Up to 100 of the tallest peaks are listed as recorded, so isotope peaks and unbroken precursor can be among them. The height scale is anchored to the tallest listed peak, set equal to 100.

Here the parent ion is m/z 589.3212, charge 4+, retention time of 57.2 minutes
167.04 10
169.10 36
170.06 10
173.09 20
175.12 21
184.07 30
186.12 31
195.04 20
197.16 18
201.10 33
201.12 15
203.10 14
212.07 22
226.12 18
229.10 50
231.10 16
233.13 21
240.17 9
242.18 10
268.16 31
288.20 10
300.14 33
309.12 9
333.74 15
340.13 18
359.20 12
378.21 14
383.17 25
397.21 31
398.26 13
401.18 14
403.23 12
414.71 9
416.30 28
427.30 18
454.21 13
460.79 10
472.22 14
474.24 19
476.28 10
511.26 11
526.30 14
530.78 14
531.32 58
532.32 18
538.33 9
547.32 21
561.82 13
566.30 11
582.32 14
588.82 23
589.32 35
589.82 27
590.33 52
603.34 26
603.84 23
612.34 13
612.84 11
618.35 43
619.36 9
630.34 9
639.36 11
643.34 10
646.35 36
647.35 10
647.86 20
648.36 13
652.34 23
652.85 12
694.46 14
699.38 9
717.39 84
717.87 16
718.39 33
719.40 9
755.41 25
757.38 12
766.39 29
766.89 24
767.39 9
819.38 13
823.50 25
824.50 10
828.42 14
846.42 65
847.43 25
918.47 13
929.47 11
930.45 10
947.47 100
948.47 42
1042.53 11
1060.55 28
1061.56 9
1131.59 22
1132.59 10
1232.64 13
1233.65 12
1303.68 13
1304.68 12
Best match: KIGKPAVEPMATALTEADDRLK
ID confidence: confident
Modifications: none
Calculated mass: 2353.2675 Da
Mass error: -5.0 ppm
Intensity explained: 69%
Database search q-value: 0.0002
Protein: HEAT repeat domain-containing protein (NITMOv2_4495, A0A0K2GJ17)
Location: 186-207
Measured neutral mass: 2353.256 Da
Order not shown by the fragments: K1-I2, G3-K4, P5-V7, R20-K22
Assigned peaks: 169.10 -> int. PA, 173.09 -> int. AT, 186.12 -> int. GK, 201.10 -> int. PM-CO, 203.10 -> int. TE-CO, 229.10 -> int. PM, 231.10 -> int. TE, 242.18 -> b2, 268.16 -> int. PAV, 300.14 -> int. PMA, 359.20 -> y6++, 397.21 -> int. PAVE, 401.18 -> int. PMAT, 414.71 -> y7-H2O++, 416.30 -> y3, 427.30 -> b4, 460.79 -> b9++, 472.22 -> int. PMATA, 474.24 -> y8++, 511.26 -> y14+++, 526.30 -> b10++, 530.78 -> y9++, 531.32 -> y4, 532.32 -> y4 13C, 561.82 -> b11++, 566.30 -> y10++, 589.32 -> parent++++, 603.34 -> b12-H2O++, 603.84 -> b12-H2O++ 13C, 612.34 -> b12++, 612.84 -> b12++ 13C, 643.34 -> y18+++, 646.35 -> y5, 647.35 -> y5 13C, 647.86 -> b13++, 648.36 -> b13++ 13C, 652.34 -> y12++, 694.46 -> b7, 699.38 -> y6-H2O, 717.39 -> y6, 717.87 -> y13++, 718.39 -> y6 13C, 719.40 -> y6 13C2, 757.38 -> y14-H2O++, 766.39 -> y14++, 766.89 -> y14++ 13C, 767.39 -> y14++ 13C2, 823.50 -> b8, 824.50 -> b8 13C, 828.42 -> y7-H2O, 846.42 -> y7, 847.43 -> y7 13C, 929.47 -> y8-H2O, 930.45 -> y8-NH3, 947.47 -> y8, 948.47 -> y8 13C, 1060.55 -> y9, 1061.56 -> y9 13C, 1131.59 -> y10, 1232.64 -> y11, 1233.65 -> y11 13C, 1303.68 -> y12, 1304.68 -> y12 13C

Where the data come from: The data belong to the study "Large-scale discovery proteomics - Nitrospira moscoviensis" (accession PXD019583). The sample derives from Nitrospira moscoviensis. Conditions of this sample: run type: fraction series; strain: M-1; genome: NZ_CP011801.1; material: cells; medium: NOB mineral salts medium with nitrite; setting: membrane bioreactor, steady state; extract: soluble protein fraction, high pH reversed-phase fractionated; fraction: high pH fraction 5. Proteins were proteolysed with trypsin. MS instrument: Q Exactive.